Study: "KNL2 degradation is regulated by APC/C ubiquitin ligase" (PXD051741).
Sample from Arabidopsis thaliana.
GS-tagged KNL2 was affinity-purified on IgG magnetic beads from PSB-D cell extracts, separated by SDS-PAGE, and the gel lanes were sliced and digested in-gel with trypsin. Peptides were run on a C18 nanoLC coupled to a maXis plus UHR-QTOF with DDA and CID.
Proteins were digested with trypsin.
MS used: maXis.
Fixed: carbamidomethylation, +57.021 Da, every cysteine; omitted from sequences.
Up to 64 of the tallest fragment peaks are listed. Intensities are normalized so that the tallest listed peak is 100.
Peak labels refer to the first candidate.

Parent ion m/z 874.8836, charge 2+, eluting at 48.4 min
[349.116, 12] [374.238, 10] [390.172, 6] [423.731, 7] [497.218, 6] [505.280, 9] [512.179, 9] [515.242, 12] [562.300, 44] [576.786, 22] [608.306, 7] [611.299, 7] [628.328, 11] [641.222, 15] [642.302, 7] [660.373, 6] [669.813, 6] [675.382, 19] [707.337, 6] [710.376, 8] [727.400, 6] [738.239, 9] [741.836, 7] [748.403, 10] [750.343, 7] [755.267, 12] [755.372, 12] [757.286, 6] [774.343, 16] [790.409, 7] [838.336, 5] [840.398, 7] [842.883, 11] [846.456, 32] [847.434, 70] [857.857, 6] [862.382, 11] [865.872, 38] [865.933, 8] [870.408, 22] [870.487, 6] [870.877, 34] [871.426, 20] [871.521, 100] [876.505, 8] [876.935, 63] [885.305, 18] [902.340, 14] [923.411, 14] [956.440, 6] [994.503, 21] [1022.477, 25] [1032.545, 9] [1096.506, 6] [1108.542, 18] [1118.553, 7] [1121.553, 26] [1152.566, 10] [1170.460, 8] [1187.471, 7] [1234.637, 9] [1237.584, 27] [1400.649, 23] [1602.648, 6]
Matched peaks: {"b3": 349.116, "y3": 374.238, "y4": 505.280, "b4": 512.179, "y5": 562.300, "b5": 641.222, "y6": 675.382, "b6-NH3": 738.239, "b6": 755.267, "y13²⁺": 774.343, "y7": 790.409, "b7-CH4SO": 838.336, "precursor-CH4SO²⁺": 842.883, "y8": 847.434, "precursor-H2O²⁺": 865.872, "b7-NH3": 885.305, "b7": 902.340, "y9": 994.503, "y10": 1108.542, "b10": 1187.471, "y11": 1237.584, "y12": 1400.649, "b14": 1602.648}
Proposed peptide: SNM(+15.99)YENFGDIGMNIK, probability 0.99
Theoretical neutral mass: 1747.7546 Da; Error: -1.1 ppm; Taxon: Arabidopsis thaliana; Precursor neutral mass: 1747.753 Da; Order taken from the database: S1-N2, N13-I14